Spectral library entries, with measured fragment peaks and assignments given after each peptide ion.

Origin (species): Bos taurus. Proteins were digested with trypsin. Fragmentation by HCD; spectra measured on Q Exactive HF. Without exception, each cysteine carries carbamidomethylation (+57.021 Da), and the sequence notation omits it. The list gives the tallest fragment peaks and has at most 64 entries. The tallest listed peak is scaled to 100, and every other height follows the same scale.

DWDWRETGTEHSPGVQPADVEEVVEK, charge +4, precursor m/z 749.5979
141.102; 23 "internal-PA-CO"
147.113; 24 "y_1"
148.061; 17
155.082; 13 "internal-PG"
169.097; 18 "internal-PA"
175.119; 13
187.108; 17
187.144; 14
201.123; 16 "internal-VE-CO"
215.139; 18
228.134; 11 "internal-VQ"
229.119; 10 "internal-VE"
254.149; 11 "internal-PGV"
258.109; 14
258.145; 17 "y_2-H2O"
261.143; 13
263.138; 12
274.120; 26 "a_2"
276.173; 34
284.127; 40
302.114; 16 "b_2"
304.121; 44
340.159; 17
355.197; 11
358.162; 12 "internal-VEE"
375.223; 26 "y_3"
382.210; 34 "internal-PGVQ"
501.247; 15
535.247; 12
557.787; 42 "y_10(2+)"
572.257; 13
603.334; 23 "y_5"
606.293; 10
614.325; 21
641.274; 12 "internal-PADVEE"
682.312; 27
692.565; 13
713.390; 25
732.376; 53 "y_6"
734.359; 10
740.343; 15
751.313; 12
781.385; 17
790.860; 11
827.842; 39 "b_14(2+)"
831.444; 28 "y_7"
842.431; 21
863.390; 15
877.384; 38 "b_15(2+)"
894.466; 10
927.399; 10
941.405; 36 "b_16(2+)"
946.473; 93 "y_8"
981.497; 14
1017.503; 21 "y_9"
1095.545; 11
1099.531; 18
1114.560; 100 "y_10"
1196.589; 33
1276.512; 12 "b_10"
1363.633; 11
1413.584; 10 "b_11"
1414.595; 10 "b_11 isotope"
1500.608; 24 "b_12"
Confidence: near certain, 99%

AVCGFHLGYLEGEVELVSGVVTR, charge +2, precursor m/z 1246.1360
141.975; 6
147.113; 6
158.976; 6
168.066; 8
171.113; 5 "b_2"
173.129; 10
175.119; 21 "y_1"
189.648; 6
204.087; 16
216.218; 48
230.076; 5
230.316; 5
244.166; 9
251.150; 9 "internal-HL"
276.167; 14 "y_2"
296.141; 5
304.098; 10
304.139; 11
331.145; 6 "b_3"
369.679; 5
375.234; 19 "y_3"
388.165; 8 "b_4"
398.895; 5
507.237; 13
531.324; 10 "y_5"
570.325; 10
618.360; 46 "y_6"
644.294; 30 "a_6"
645.306; 7
672.294; 80 "b_6"
717.423; 20 "y_7"
757.384; 24 "a_7"
785.377; 96 "b_7"
830.506; 24 "y_8"
842.396; 20 "b_8"
959.552; 17 "y_9"
977.465; 11 "a_9"
979.020; 17 "y_18(2+)"
1005.462; 42 "b_9"
1058.618; 16 "y_10"
1113.569; 6
1118.541; 22 "b_10"
1161.584; 13
1187.671; 8 "y_11"
1237.620; 12 "precursor-NH3(2+)"
1248.586; 11
1373.727; 34 "y_13"
1486.811; 41 "y_14"
1488.759; 8
1532.716; 9 "b_14"
1649.847; 19 "y_15"
1650.875; 17
1661.745; 12 "b_15"
1662.782; 8
1706.897; 100 "y_16"
1708.872; 26
1774.834; 11 "b_16"
1819.990; 52 "y_17"
1821.960; 11
1873.894; 12 "b_17"
1957.047; 15 "y_18"
Confidence: near certain, 99%

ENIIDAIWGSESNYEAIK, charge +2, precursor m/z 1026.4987
141.102; 10
147.112; 21 "y_1"
155.083; 8
159.092; 9 "imm. W"
169.134; 8
173.128; 10
175.119; 23
183.148; 9
197.129; 11
199.109; 10
204.085; 11
226.082; 25 "b_2-H2O"
228.135; 12 "internal-NI"
244.093; 66 "b_2"
259.093; 9
266.079; 9
270.112; 8
276.164; 12
282.109; 10
283.479; 8
295.174; 8
300.155; 13 "internal-IDA"
301.187; 9
301.937; 12
304.134; 36
311.173; 20
322.249; 7
339.166; 18 "b_3-H2O"
357.178; 53 "b_3"
376.298; 8
452.247; 9 "b_4-H2O"
460.276; 13 "y_4"
463.298; 9
543.238; 22
567.275; 13 "b_5-H2O"
568.492; 9
611.301; 10
628.324; 11
638.316; 15 "b_6-H2O"
639.298; 17 "b_6-NH3"
649.924; 9
656.321; 32 "b_6"
692.495; 12
752.393; 11 "b_7-NH3"
797.374; 14
824.417; 14 "y_7"
1011.452; 10
1040.480; 16 "y_9"
1041.469; 14
1097.512; 78 "y_10"
1283.595; 100 "y_11"
1396.664; 25 "y_12"
1467.687; 13 "y_13"
1582.734; 18 "y_14"
1583.726; 19 "y_14 isotope"
Confidence: near certain, 99%

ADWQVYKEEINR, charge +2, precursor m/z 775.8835
147.113; 14
159.078; 11 "a_2"
159.092; 55 "imm. W"
167.081; 11
175.071; 9
175.119; 49 "y_1"
203.067; 19
213.088; 13
217.113; 56
217.138; 18
241.063; 18
258.088; 15
294.183; 11
298.119; 10
304.122; 24
304.162; 10
307.092; 8
315.144; 33
327.128; 14
332.108; 8
364.547; 8
373.118; 35
428.181; 11
470.143; 13
480.246; 26
487.158; 13
501.210; 16 "b_4"
527.159; 8
531.287; 11 "y_4"
543.186; 9
553.170; 15
570.190; 13
571.183; 18
577.275; 34
579.305; 22
588.210; 21
600.275; 15 "b_5"
640.245; 13
660.323; 17 "y_5"
682.853; 10 "y_10(2+)"
692.305; 37
742.535; 9
757.430; 9
766.346; 21
766.835; 18
788.420; 35 "y_6"
791.368; 18
792.368; 18
820.829; 9
848.392; 87
849.392; 100
862.461; 51
917.479; 11
951.492; 62 "y_7"
961.476; 33
962.479; 55
963.467; 23
977.477; 19
1050.546; 26 "y_8"
1063.519; 35
1064.508; 10
1177.567; 36
1178.593; 23
1292.590; 26
Confidence: near certain, 99%